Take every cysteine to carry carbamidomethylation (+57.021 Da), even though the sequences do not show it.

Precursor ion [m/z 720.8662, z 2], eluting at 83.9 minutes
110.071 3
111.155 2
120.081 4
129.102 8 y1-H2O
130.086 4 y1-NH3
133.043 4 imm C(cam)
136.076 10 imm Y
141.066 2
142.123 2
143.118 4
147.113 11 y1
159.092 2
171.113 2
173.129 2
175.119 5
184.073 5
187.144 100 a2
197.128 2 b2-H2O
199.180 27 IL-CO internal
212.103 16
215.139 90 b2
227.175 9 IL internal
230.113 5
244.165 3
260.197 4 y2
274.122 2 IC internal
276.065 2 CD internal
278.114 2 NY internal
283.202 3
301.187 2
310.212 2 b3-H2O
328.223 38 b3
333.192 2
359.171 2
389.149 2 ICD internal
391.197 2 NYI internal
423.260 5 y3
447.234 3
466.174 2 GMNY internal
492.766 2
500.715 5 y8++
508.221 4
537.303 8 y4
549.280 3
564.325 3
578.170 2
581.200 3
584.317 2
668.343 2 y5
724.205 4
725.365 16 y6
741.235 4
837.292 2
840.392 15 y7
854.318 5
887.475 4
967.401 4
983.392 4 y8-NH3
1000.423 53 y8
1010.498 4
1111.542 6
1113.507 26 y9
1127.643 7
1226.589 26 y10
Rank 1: TILICDGMNYIK, almost certain
Error: +1.8 ppm | Bond coverage: 10 of 11 | Taxon: Phaffia rhodozyma | Observed mass: 1439.718 Da

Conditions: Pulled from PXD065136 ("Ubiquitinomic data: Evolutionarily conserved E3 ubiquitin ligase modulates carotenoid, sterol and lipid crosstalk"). The sample analysed here came from Phaffia rhodozyma. Experimental condition: strain: CBS 6938; genotype: wild type; material: cells; time: 12 h culture; extract: K-ε-GG ubiquitin remnant peptide enrichment. Digestion was done with trypsin. MS2 spectra: HCD, acquired on Q Exactive HF-X.